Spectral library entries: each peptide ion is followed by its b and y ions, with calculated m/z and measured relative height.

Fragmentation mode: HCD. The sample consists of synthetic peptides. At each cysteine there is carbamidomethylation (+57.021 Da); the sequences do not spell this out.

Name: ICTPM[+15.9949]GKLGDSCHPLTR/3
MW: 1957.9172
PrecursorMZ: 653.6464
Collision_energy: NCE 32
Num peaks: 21
175.119 166 y1
274.122 472 b2
312.185 89 y5 2+
375.170 110 b3
435.716 183 y7 2+
486.303 956 y4
521.740 86 y9 2+
578.282 172 y10 2+
623.362 160 y5
642.330 73 y11 2+
670.841 307 y12 2+
744.358 144 y13 2+
783.393 66 y6
792.885 999 y14 2+
843.409 408 y15 2+
870.425 272 y7
923.424 185 y16 2+
985.452 94 y8
1042.474 487 y9
1155.557 373 y10
1340.674 166 y12

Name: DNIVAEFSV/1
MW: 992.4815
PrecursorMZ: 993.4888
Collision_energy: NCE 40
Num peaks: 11
118.086 7 y1
205.118 65 y2
230.077 999 b2
343.161 856 b3
352.187 45 y3
442.230 237 b4
481.229 7 y4
513.267 104 b5
552.266 9 y5
642.309 67 b6
789.378 9 b7

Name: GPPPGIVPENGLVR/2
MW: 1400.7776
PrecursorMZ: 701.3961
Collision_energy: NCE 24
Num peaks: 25
155.081 376 b2
175.119 13 y1
252.134 189 b3
274.187 3 y2
349.187 29 b4
406.208 27 b5
444.293 5 y4
519.293 105 b6
558.336 9 y5
575.833 17 y11 2+
618.361 166 b7
624.359 999 y12 2+
672.885 67 y13 2+
687.378 2 y6
715.414 2 b8
784.431 210 y7
844.456 5 b9
883.500 117 y8
958.499 2 b10
996.584 19 y9
1053.605 38 y10
1128.605 1 b12
1150.658 307 y11
1227.673 6 b13
1247.711 292 y12

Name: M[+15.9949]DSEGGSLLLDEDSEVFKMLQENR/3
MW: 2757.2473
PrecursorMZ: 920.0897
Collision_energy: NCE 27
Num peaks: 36
175.119 59 y1
263.070 977 b2
289.162 113 y2
350.102 361 b3
418.204 44 y3
479.144 270 b4
533.279 58 y8 2+
536.166 78 b5
546.263 92 y4
582.813 32 y9 2+
593.187 43 b6
647.335 40 y10 2+
659.347 128 y5
680.219 66 b7
690.851 105 y11 2+
748.364 81 y12 2+
790.388 208 y6
793.303 68 b8
812.885 169 y13 2+
870.399 557 y14 2+
906.387 96 b9
918.483 157 y7
926.941 787 y15 2+
983.483 758 y16 2+
1019.471 29 b10
1040.025 361 y17 2+
1065.551 164 y8
1083.541 284 y18 2+
1112.052 333 y19 2+
1140.562 999 y20 2+
1164.619 57 y9
1205.084 405 y21 2+
1248.600 454 y22 2+
1306.113 116 y23 2+
1380.694 84 y11
1739.791 33 y14

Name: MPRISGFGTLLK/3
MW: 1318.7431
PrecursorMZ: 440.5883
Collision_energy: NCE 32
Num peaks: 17
147.113 454 y1
187.144 31 y3 2+
260.197 343 y2
373.281 75 y3
385.202 35 b3
474.329 30 y4
531.350 193 y5
546.332 46 y10 2+
585.318 30 b5
594.859 999 y11 2+
642.339 216 b6
735.440 45 y7
789.408 34 b7
822.472 21 y8
846.429 27 b8
935.556 32 y9
947.477 33 b9

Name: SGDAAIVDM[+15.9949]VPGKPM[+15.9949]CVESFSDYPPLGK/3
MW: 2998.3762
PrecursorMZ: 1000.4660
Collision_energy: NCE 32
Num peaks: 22
145.061 47 b2
147.113 26 y1
204.134 86 y2
256.166 48 y5 2+
260.088 330 b3
331.125 244 b4
402.162 603 b5
414.271 181 y4
511.324 999 y5
515.246 246 b6
614.314 55 b7
674.387 261 y6
789.414 24 y7
871.892 48 y15 2+
876.446 77 y8
935.939 25 y16 2+
964.450 31 y17 2+
1012.976 191 y18 2+
1110.547 64 y10
1193.542 40 y21 2+
1239.589 51 y11
1742.776 50 y15

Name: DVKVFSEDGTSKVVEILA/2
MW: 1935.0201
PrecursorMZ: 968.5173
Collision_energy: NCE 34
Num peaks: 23
203.139 232 y2
215.103 145 b2
343.198 331 b3
442.266 999 b4
589.334 321 b5
647.320 43 b12 2+
676.366 90 b6
696.854 218 b13 2+
746.388 170 b14 2+
797.422 58 y15 2+
805.409 112 b7
810.909 302 b15 2+
867.451 184 b16 2+
920.436 137 b8
923.993 93 b17 2+
1078.505 87 b10
1131.626 48 y11
1165.537 104 b11
1293.632 104 b12
1347.700 75 y13
1392.701 72 b13
1491.769 50 b14
1494.769 68 y14

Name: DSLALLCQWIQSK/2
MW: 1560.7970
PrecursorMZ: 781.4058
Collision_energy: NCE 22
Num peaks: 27
147.113 93 y1
203.066 31 b2
234.145 496 y2
316.150 319 b3
362.203 669 y3
387.187 713 b4
475.287 358 y4
500.271 636 b5
531.774 26 y8 2+
588.316 86 y9 2+
613.356 447 b6
623.834 188 y10 2+
661.367 257 y5
680.376 139 y11 2+
723.892 8 y12 2+
773.386 190 b7
789.425 221 y6
901.445 103 b8
949.456 999 y7
1062.540 816 y8
1087.524 235 b9
1175.624 454 y9
1200.608 238 b10
1246.661 179 y10
1328.667 132 b11
1359.745 6 y11
1415.699 41 b12

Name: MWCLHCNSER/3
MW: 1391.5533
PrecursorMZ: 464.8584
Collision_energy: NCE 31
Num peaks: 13
175.119 272 y1
304.162 43 y2
318.127 87 b2
391.194 87 y3
401.667 877 y6 2+
458.209 209 y7 2+
505.237 237 y4
538.224 999 y8 2+
631.264 771 y9 2+
665.267 918 y5
802.326 735 y6
915.410 440 y7
1075.441 142 y8

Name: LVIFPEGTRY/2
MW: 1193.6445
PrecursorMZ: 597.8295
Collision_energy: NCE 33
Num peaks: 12
182.081 24 y1
213.160 514 b2
326.244 178 b3
361.677 328 y6 2+
435.211 70 y7 2+
473.312 11 b4
496.251 118 y4
625.294 74 y5
722.347 999 y6
869.415 480 y7
982.499 460 y8
1081.568 32 y9

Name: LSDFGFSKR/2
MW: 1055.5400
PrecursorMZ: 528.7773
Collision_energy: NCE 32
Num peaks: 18
175.119 238 y1
201.123 302 b2
269.161 18 y4 2+
297.672 75 y5 2+
303.214 44 y2
316.150 330 b3
371.206 529 y6 2+
390.246 210 y3
428.719 384 y7 2+
472.235 836 y8 2+
537.314 223 y4
594.336 999 y5
667.309 5 b6
741.404 585 y6
754.341 3 b7
856.431 637 y7
882.436 4 b8
943.463 575 y8